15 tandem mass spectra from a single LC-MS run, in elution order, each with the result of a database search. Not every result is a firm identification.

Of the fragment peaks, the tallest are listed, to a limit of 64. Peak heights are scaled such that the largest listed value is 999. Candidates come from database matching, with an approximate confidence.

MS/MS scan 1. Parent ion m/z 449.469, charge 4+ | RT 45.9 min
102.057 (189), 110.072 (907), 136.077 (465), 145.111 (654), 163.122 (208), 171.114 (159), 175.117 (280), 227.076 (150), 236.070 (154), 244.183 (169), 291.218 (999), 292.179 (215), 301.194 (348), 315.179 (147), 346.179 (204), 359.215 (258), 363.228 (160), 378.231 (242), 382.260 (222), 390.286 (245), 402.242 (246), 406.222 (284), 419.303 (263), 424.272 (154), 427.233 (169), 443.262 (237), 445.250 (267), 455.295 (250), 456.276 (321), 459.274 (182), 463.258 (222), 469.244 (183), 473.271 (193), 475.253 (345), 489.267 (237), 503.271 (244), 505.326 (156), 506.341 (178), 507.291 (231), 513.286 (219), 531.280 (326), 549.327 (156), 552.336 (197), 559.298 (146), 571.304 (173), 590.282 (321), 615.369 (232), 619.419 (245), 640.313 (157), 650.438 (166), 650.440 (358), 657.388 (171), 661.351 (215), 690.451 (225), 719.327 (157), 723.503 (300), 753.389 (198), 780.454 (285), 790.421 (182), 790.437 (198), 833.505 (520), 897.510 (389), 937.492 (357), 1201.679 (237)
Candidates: not identified

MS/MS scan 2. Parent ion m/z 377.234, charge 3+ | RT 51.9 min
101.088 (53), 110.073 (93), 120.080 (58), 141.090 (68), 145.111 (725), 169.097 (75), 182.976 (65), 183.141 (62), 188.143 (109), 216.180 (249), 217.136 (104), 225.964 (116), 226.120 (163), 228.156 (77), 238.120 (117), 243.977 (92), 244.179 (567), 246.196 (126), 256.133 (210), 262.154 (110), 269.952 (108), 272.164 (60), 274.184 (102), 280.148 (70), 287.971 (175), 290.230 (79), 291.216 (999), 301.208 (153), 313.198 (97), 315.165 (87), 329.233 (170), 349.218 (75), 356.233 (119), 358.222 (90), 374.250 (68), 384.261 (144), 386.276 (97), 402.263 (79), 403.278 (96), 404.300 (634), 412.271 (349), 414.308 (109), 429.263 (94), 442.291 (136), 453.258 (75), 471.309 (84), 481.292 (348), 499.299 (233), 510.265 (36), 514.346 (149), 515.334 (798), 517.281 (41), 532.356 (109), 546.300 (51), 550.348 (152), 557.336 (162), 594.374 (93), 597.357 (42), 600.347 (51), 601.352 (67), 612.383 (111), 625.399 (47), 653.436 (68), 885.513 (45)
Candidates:
#1 (+144.10)-QRPAEIK(+144.10) (uncertain, 55%)
Fragment ions: {"y1": 291.216, "y2": 404.300, "b2": 429.263, "b4": 597.357, "y1-NH3": 274.184, "y3-H2O": 515.334, "whole tag": 145.111}

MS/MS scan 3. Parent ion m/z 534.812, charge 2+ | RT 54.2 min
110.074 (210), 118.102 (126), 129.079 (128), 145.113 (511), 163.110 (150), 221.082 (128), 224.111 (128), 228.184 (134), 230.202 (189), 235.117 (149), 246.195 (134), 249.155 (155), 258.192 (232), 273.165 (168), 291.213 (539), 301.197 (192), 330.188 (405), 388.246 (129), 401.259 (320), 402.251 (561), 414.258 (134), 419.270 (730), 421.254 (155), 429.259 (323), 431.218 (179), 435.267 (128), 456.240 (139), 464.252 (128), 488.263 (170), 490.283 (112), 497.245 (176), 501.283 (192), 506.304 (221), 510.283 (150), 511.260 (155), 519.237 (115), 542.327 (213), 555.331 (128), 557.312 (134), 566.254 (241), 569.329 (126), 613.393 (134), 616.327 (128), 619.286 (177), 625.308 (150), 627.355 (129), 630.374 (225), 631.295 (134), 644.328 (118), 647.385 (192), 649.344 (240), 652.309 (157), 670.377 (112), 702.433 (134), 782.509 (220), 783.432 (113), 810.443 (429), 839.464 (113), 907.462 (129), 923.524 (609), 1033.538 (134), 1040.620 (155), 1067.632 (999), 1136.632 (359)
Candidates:
#1 (+144.10)-LGTFSQK(+144.10) (outside chance, 35%)
Fragment ions: {"y1": 291.213, "y2": 419.270, "y3": 506.304, "b1": 258.192, "y2-NH3": 402.251, "a1": 230.202}

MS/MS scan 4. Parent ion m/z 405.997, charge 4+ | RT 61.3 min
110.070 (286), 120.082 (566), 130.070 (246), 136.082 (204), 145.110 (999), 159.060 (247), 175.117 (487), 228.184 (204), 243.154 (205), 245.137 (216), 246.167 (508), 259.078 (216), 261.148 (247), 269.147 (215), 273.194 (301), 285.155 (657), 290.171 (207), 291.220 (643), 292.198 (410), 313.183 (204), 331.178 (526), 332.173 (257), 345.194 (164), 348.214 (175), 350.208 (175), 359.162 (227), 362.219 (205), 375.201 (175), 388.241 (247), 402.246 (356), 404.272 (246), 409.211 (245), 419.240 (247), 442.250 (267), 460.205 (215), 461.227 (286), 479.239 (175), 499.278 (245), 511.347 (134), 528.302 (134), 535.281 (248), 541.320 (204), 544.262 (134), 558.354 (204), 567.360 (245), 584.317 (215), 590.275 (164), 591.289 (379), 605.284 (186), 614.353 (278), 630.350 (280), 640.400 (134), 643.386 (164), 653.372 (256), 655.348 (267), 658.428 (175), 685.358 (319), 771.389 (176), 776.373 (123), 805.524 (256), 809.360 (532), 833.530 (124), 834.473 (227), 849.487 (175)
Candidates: no reliable match

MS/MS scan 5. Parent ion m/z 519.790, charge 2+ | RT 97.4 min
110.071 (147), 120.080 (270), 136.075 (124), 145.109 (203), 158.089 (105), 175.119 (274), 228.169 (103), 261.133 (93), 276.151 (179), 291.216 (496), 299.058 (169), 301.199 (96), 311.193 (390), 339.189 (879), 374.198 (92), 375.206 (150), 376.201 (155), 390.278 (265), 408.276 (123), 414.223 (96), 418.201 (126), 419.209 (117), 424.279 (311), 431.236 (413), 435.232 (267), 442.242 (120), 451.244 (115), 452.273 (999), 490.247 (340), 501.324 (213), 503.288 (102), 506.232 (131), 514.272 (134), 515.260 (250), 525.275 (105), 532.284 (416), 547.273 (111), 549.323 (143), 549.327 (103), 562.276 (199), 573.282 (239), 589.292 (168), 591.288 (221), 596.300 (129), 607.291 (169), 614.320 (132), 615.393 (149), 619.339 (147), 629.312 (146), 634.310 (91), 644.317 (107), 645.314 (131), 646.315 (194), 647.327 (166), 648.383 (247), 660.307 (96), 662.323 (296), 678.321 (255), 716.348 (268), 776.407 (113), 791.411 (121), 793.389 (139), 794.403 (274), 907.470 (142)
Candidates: no reliable match

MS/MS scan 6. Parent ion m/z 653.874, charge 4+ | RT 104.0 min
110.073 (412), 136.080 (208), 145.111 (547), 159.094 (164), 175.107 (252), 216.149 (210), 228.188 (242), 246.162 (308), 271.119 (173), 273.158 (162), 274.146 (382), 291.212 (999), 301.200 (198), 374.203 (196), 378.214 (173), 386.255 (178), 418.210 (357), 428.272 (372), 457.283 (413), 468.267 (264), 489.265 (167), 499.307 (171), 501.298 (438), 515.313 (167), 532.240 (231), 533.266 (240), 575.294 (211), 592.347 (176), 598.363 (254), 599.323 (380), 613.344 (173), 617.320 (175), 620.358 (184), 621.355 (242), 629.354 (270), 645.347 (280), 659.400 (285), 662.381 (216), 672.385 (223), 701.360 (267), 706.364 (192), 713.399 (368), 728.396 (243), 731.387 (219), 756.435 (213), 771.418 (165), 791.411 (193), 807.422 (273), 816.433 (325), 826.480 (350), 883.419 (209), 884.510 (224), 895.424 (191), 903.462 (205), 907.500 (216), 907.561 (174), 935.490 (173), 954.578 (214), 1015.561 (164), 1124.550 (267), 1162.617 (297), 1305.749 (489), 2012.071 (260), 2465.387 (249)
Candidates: no reliable match

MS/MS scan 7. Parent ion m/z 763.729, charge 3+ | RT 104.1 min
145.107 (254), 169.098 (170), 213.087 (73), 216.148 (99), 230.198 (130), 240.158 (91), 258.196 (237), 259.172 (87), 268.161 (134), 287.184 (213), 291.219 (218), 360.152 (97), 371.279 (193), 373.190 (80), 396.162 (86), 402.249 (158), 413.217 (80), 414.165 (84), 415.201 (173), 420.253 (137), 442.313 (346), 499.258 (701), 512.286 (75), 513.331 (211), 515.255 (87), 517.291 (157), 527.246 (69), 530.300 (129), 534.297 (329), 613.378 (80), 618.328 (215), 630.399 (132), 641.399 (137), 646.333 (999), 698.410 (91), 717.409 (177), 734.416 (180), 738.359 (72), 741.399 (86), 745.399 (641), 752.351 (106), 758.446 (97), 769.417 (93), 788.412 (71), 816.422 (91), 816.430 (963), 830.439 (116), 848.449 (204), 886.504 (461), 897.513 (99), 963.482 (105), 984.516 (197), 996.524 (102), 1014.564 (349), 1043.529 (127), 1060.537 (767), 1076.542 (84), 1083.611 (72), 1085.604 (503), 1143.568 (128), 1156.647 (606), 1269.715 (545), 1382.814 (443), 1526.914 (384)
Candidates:
#1 (+144.10)-IAMGEVPTGM(+15.99)DTHK(+144.10)PEK(+144.10) (favoured, 65%)
Fragment ions: {"y1": 291.219, "y2": 420.253, "b1": 258.196, "b4": 517.291, "b5": 646.333, "b6": 745.399, "y2-H2O": 402.249, "a1": 230.198, "a6": 717.409}

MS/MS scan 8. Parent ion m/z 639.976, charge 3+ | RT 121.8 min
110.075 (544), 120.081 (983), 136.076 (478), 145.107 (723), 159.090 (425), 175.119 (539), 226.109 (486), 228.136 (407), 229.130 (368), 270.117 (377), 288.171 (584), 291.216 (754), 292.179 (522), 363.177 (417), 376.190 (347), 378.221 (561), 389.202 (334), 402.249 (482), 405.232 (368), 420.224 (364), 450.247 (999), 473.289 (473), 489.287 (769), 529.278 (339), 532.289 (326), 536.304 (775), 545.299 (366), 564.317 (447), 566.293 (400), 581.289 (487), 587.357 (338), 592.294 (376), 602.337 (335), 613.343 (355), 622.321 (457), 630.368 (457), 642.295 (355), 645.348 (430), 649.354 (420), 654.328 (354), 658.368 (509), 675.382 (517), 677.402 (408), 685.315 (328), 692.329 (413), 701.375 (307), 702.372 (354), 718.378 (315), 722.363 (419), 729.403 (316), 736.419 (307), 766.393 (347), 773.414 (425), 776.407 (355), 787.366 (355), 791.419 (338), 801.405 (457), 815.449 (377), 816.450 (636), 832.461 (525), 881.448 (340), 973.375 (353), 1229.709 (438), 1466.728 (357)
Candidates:
#1 (+144.10)-FSAMC(+45.99)GADIPQYLRR (favoured, 80%)
Fragment ions: {"y1": 175.119, "y7^2": 473.289, "b1": 292.179, "b3": 450.247, "b4": 581.289, "b8": 973.375, "y6-NH3": 815.449, "imm(F)": 120.081, "imm(Y)": 136.076}

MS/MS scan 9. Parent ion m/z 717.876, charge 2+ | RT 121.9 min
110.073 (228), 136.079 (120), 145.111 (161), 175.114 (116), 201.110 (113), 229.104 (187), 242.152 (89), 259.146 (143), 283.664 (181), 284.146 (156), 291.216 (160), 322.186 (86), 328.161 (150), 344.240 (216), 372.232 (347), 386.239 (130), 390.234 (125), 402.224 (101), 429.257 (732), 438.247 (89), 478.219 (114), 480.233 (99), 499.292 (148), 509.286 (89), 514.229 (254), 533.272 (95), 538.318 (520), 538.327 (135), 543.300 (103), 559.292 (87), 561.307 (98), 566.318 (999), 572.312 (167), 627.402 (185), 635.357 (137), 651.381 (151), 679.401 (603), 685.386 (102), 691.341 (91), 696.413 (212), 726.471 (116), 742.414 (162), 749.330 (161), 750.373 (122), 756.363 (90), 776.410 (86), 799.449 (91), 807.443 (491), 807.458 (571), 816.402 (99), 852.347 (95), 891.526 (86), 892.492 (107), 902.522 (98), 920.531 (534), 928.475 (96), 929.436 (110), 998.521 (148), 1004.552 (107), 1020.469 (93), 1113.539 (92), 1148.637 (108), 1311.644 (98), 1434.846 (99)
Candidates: unassigned

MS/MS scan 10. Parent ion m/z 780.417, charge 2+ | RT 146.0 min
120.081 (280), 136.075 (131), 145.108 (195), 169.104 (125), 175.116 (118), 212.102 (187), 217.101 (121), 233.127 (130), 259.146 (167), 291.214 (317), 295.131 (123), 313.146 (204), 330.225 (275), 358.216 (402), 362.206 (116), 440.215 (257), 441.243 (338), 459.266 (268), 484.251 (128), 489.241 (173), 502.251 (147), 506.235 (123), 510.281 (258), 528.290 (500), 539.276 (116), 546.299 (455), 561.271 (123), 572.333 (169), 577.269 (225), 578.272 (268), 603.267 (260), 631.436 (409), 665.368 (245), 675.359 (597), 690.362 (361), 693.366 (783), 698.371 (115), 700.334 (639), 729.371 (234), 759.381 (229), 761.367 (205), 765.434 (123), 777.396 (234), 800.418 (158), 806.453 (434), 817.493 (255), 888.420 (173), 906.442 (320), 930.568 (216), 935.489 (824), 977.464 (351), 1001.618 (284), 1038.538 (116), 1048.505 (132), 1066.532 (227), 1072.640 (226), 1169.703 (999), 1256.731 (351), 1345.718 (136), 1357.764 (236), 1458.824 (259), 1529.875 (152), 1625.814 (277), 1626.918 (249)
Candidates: none found

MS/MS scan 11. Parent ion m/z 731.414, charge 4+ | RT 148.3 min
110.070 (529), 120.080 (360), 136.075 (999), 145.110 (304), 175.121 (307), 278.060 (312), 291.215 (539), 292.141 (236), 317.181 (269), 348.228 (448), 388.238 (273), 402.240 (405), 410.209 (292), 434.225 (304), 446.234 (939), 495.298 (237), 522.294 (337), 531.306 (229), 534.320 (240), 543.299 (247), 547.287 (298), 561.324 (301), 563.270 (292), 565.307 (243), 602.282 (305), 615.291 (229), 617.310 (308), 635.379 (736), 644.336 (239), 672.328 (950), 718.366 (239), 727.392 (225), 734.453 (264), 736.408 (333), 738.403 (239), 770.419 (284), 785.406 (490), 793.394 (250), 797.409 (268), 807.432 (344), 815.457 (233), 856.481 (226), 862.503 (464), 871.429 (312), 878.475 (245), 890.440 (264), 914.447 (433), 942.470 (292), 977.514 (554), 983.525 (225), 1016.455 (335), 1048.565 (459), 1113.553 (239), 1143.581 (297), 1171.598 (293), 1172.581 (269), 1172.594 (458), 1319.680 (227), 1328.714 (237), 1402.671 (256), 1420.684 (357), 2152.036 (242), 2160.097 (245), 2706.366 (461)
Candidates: no peptide assigned

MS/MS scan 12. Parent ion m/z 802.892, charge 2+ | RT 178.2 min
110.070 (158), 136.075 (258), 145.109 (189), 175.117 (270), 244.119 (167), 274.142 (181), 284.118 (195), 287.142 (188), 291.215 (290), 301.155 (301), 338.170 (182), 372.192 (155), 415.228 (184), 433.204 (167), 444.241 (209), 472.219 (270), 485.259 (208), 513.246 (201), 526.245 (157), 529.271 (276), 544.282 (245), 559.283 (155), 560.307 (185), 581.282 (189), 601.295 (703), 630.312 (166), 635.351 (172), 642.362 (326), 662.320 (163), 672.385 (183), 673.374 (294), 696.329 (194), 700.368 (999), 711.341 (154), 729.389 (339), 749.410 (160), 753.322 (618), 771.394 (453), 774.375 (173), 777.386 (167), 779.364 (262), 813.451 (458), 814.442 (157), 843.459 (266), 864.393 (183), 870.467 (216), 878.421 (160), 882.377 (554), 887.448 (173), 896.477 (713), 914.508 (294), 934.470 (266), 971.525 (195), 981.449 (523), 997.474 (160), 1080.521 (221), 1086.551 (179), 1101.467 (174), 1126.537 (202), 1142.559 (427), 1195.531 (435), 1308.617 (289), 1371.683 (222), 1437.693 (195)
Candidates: no reliable match

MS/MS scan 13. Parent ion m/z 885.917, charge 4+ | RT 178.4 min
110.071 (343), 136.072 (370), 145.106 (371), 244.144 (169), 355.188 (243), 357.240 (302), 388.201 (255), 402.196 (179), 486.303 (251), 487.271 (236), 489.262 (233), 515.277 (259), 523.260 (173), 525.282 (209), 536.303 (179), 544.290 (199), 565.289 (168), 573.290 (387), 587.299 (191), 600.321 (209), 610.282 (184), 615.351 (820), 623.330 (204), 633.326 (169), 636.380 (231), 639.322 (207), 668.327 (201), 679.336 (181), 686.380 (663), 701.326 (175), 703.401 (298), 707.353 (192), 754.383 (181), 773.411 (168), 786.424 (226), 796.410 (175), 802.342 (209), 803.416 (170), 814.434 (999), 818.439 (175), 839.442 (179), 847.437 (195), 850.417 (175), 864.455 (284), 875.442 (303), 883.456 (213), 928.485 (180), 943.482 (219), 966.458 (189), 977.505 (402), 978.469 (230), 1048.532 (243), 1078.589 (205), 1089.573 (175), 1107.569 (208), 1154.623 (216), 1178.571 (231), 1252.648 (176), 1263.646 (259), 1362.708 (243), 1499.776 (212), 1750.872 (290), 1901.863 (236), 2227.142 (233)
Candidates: no peptide assigned

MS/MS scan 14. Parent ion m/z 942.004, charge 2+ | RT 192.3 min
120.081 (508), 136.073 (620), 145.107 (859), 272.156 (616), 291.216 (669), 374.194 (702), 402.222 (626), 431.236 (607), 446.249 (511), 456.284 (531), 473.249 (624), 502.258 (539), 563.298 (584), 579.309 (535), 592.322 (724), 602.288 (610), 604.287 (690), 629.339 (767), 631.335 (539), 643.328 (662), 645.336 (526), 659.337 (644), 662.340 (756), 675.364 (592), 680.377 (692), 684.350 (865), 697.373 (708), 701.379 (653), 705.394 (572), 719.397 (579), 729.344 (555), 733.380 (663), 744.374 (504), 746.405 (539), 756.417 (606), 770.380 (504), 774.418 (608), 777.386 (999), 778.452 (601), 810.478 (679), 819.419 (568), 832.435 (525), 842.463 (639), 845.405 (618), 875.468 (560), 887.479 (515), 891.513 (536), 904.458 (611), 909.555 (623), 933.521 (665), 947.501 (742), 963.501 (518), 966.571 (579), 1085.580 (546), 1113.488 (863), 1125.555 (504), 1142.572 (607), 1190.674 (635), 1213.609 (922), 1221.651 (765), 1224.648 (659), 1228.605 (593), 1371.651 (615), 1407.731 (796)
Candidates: none found

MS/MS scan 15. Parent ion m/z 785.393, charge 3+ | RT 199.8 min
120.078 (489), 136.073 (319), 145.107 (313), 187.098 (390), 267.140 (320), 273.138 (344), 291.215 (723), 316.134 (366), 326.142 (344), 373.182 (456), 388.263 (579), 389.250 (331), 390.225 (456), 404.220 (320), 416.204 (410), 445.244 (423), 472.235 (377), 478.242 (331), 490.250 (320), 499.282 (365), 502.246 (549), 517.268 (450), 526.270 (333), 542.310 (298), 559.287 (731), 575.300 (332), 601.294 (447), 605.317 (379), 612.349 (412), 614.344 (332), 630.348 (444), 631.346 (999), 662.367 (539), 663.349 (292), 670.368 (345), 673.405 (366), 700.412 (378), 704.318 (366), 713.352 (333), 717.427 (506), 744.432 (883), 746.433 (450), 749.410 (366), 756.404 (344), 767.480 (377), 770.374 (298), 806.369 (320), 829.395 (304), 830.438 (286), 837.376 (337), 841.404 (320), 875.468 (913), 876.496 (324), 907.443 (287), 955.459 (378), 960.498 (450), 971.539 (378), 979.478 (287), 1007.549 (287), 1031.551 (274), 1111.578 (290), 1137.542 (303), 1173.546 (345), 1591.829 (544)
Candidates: none found

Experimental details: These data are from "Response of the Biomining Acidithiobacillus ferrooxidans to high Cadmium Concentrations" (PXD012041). Taxon: Acidithiobacillus ferrooxidans ATCC 53993. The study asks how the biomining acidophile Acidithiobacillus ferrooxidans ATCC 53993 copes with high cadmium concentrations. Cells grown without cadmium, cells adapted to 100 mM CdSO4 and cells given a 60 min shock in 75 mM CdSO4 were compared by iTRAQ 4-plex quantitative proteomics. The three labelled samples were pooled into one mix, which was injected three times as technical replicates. Sample conditions: strain: ATCC 53993; material: cells; itraq mix: control (114), adapted to 100 mM CdSO4 (115), 60 min shock in 75 mM CdSO4 (116). The sample was digested using trypsin. Acquisition instrument: TripleTOF 5600.